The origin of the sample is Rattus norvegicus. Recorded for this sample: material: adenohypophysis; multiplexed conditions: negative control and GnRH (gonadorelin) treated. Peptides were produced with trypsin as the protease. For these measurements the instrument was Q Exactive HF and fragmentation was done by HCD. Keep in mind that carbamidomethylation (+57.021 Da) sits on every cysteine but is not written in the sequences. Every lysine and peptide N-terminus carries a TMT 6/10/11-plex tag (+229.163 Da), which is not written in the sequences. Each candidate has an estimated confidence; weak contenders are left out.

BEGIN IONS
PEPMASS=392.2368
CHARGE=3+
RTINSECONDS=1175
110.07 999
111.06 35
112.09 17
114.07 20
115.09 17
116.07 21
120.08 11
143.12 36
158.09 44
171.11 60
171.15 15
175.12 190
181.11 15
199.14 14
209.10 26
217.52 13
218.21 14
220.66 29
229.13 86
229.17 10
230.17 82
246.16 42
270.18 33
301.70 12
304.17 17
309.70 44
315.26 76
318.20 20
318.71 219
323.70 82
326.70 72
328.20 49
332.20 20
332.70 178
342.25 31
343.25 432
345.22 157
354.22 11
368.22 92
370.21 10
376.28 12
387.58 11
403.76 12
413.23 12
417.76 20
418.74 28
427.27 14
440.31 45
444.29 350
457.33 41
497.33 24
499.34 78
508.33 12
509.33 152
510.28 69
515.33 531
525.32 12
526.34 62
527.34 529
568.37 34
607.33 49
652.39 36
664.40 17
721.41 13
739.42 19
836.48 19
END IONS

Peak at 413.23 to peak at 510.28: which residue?
Difference 97.05, in line with proline (P) (residue mass 97.05).

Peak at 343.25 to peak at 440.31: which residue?
The step is 97.06; proline (P) has residue mass 97.05 and matches it.

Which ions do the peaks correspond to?
| m/z | ion |
|---|---|
| 110.07 | imm(H) |
| 112.09 | imm(R-NH3) |
| 158.09 | y1-NH3 |
| 175.12 | y1 |
| 230.17 | cleaved tag |
| 304.17 | y5²⁺ |
| 315.26 | a1 |
| 343.25 | b1 |
| 413.23 | y3 |
| 440.31 | b2 |
| 510.28 | y4 |
| 568.37 | b3 |
| 607.33 | y5 |

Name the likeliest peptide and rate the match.
LPQPPTHR
Chance of being right: 99%

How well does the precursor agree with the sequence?
Against the calculated m/z of 392.2347, the error is +5.5 ppm.

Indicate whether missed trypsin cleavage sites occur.
No, none.